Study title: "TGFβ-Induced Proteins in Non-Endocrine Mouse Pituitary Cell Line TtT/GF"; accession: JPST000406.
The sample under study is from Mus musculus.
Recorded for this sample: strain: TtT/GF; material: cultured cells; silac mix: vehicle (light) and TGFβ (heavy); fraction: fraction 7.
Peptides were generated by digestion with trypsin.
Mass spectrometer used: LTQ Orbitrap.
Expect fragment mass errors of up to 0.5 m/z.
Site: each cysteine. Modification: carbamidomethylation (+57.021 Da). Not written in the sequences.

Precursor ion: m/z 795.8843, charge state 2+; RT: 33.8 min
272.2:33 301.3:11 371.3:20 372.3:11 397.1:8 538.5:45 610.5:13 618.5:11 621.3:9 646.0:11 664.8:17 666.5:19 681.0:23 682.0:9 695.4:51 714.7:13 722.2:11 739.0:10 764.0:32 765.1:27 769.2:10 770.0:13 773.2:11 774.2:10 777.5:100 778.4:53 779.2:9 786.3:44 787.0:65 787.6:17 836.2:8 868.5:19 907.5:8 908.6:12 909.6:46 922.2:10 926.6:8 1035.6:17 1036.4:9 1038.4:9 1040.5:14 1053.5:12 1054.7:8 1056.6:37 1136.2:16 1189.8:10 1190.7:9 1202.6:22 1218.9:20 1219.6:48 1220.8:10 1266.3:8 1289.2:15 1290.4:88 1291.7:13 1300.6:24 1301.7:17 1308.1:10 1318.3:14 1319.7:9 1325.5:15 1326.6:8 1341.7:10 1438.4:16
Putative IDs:
1. NSVAYM(ox)DQQTGNLK(+6) (90%)
Modifications: oxidation on M6 and a heavy SILAC label on K14 | Formula: C59[13C]6H105N19O25S | Matched intensity: 32% | Bond coverage: 8 of 13 | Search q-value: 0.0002 | From protein: Collagen alpha-1(I) chain (Col1a1, P11087) | Residues: 1361-1374 | Taxon: Mus musculus | Order not shown by the fragments: D7-Q8, T10-K14
Ion assignments:
301.3  b3
372.3  b4
538.5  y5
610.5  y10²⁺
646.0  y11²⁺
666.5  y6
695.4  y12²⁺
739.0  y13²⁺
787.0  precursor-H2O²⁺
907.5  b8-H2O
908.6  b8-NH3
909.6  y8
1035.6  b9-H2O
1053.5  b9
1054.7  b9 isotope
1056.6  y9
1219.6  y10